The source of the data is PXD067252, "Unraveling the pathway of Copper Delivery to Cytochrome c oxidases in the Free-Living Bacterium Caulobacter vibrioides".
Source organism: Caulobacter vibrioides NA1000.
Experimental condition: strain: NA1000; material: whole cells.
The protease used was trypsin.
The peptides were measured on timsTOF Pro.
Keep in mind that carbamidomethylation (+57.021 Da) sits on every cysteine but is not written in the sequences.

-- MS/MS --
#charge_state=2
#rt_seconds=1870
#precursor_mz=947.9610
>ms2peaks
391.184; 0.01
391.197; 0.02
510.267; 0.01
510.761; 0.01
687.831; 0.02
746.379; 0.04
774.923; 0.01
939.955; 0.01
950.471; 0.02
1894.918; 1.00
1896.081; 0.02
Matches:
* FAADVTAAETERLESER (0.60)
Measured neutral mass: 1893.907 Da
Ions assigned:
- y3+, 391.197
- y8++, 510.267
- y12-NH3++, 687.831
- precursor+, 1894.918